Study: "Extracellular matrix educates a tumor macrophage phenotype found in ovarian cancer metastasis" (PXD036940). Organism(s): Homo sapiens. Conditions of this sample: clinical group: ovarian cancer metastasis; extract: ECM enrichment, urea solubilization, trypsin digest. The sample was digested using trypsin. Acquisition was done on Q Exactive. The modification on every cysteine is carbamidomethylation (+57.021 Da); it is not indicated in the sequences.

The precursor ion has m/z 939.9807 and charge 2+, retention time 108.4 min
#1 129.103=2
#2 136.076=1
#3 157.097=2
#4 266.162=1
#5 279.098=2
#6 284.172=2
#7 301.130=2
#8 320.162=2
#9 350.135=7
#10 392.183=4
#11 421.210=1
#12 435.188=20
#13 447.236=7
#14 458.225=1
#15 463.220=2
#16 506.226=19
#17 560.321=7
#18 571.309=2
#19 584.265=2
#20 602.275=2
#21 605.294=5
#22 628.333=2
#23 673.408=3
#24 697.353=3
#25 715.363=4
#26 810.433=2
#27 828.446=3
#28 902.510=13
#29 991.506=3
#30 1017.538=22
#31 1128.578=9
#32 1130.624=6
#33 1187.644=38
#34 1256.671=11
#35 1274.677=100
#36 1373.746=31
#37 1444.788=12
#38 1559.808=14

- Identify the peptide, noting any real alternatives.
  [Carbamyl]-IYDAVSGIDTQIIYHK 85%; alternatively something else 15%

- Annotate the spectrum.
  284.172 y2 | 447.236 y3 | 560.321 y4 | 673.408 y5 | 902.510 y7 | 1017.538 y8 | 1130.624 y9 | 1187.644 y10 | 1274.677 y11 | 1373.746 y12 | 1444.788 y13 | 1559.808 y14 | 157.097 b1 | 320.162 b2 | 435.188 b3 | 506.226 b4 | 605.294 b5 | 266.162 y2-18 | 1256.671 y11-18 | 129.103 a1 | 279.098 internal-YD | 301.130 internal-YH | 350.135 internal-YDA | 458.225 internal-IDTQ | 136.076 imm. Y